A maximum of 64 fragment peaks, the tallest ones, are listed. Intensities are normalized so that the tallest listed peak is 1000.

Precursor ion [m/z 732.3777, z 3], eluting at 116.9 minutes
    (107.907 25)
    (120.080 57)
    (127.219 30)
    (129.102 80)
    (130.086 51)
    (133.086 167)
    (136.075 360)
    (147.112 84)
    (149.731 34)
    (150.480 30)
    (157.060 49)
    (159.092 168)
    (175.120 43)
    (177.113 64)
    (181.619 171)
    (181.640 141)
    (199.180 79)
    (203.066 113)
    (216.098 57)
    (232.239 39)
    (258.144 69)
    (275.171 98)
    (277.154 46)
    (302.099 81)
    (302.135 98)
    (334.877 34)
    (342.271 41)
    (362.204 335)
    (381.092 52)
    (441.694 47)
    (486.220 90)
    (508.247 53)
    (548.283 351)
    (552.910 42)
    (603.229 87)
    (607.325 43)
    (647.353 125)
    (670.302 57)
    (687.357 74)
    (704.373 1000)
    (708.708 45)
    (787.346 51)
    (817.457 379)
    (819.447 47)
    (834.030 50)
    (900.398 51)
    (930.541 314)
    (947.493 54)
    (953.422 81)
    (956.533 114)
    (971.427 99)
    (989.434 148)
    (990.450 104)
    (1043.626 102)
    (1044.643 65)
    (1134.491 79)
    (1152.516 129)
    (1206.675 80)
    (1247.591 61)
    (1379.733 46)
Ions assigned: 129.102 (y1-H2O) | 130.086 (y1-NH3) | 136.075 (imm(Y)) | 147.112 (y1) | 159.092 (imm(W)) | 203.066 (b2) | 216.098 (internal-SQ) | 258.144 (y2-NH3) | 275.171 (y2) | 277.154 (internal-YL) | 302.099 (internal-DGE) | 302.135 (b3) | 362.204 (y3) | 548.283 (y4) | 603.229 (b6) | 647.353 (y5) | 687.357 (y6-NH3) | 704.373 (y6) | 817.457 (y7) | 900.398 (b9-H2O) | 930.541 (y8) | 947.493 (y17++) | 971.427 (b10-H2O) | 989.434 (b10) | 1043.626 (y9) | 1134.491 (b11-H2O) | 1152.516 (b11) | 1206.675 (y10) | 1247.591 (b12-H2O)
Peptide candidates:
* SDVDGELTTAYLLLGVWSQK 0.99
Theoretical neutral mass: 2194.1158 Da
Precursor mass error: -2.0 ppm
Backbone bonds with an ion: 13 of 19
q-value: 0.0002
Measured neutral mass: 2194.111 Da

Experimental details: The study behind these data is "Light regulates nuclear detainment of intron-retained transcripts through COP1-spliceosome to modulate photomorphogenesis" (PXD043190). Species: Arabidopsis thaliana. Experimental condition: genotype: DCS3 overexpression (HA tag); treatment: immunoprecipitation bait DCS3 (HA tag). enzyme=trypsin. Fragmentation: HCD; instrument: Orbitrap Fusion.